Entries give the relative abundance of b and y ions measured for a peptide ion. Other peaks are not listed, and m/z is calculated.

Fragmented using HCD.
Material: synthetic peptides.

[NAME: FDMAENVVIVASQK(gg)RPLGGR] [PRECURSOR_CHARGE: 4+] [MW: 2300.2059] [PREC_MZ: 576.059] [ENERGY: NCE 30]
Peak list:
1019.4866/1 b(9)+,
954.5423/5 y(17)++,
919.0237/5 y(16)++,
906.4026/3 b(8)+,
854.5024/8 y(15)++,
807.3342/13 b(7)+,
797.4810/7 y(14)++,
747.9468/50 y(13)++,
708.2657/9 b(6)+,
698.4126/100 y(12)++,
641.8705/64 y(11)++,
594.2228/2 b(5)+,
592.3364/43 y(10)++,
556.8178/19 y(9)++,
513.3018/2 y(8)++,
499.2987/3 y(5)+,
465.1802/2 b(4)+,
449.2725/1 y(7)++,
428.2495/2 y(11)+++,
394.1431/2 b(3)+,
263.1026/11 b(2)+,
175.1190/1 y(1)+
END

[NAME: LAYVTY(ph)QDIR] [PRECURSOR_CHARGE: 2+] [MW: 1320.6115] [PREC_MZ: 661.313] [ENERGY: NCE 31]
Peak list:
1208.5348/7 y(9)+,
1137.4976/27 y(8)+,
974.4343/51 y(7)+,
875.3658/100 y(6)+,
774.3182/20 y(5)+,
569.2524/9 y(8)++,
531.2885/6 y(4)+,
487.7208/10 y(7)++,
447.2602/1 b(4)+,
438.1866/6 y(6)++,
403.2299/3 y(3)+,
348.1918/27 b(3)+,
288.2030/38 y(2)+,
185.1284/20 b(2)+,
175.1190/11 y(1)+
END

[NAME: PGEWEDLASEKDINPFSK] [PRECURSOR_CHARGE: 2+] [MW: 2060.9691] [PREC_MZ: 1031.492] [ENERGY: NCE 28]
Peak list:
1584.7177/33 b(14)+,
1463.7377/17 y(13)+,
1357.5907/17 b(12)+,
1348.7107/33 y(12)+,
1235.6266/50 y(11)+,
1164.5895/50 y(10)+,
982.9655/17 y(17)++,
958.4391/17 b(17)++,
948.5149/17 y(8)+,
898.3941/33 b(8)+,
889.9334/33 y(15)++,
827.3570/17 b(7)+,
820.4199/17 y(7)+,
714.2729/50 b(6)+,
705.3930/33 y(6)+,
599.2460/33 b(5)+,
592.3090/33 y(5)+,
478.2660/100 y(4)+,
470.2034/17 b(4)+,
284.1241/33 b(3)+
END

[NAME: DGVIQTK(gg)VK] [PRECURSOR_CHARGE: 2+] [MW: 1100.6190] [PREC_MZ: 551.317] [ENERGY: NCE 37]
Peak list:
830.5094/93 y(6)+,
717.4254/80 y(5)+,
589.3668/91 y(4)+,
488.3191/37 y(3)+,
385.2082/7 b(4)+,
272.1241/100 b(3)+,
246.1812/13 y(2)+,
173.0557/30 b(2)+,
147.1128/20 y(1)+
END

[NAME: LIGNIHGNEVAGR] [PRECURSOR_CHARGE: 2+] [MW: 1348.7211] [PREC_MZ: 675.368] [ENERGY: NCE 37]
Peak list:
1236.6444/2 y(12)+,
1123.5603/38 y(11)+,
1066.5388/4 y(10)+,
952.4959/16 y(9)+,
948.4897/2 b(9)+,
839.4119/98 y(8)+,
702.3529/100 y(7)+,
648.3828/3 b(6)+,
645.3315/12 y(6)+,
618.8258/10 y(12)++,
562.2838/17 y(11)++,
533.7731/3 y(10)++,
531.2885/6 y(5)+,
511.3239/5 b(5)+,
476.7516/5 y(9)++,
420.2096/47 y(8)++,
402.2459/14 y(4)+,
398.2398/18 b(4)+,
303.1775/9 y(3)+,
284.1969/8 b(3)+,
232.1404/6 y(2)+,
227.1754/24 b(2)+,
175.1190/9 y(1)+
END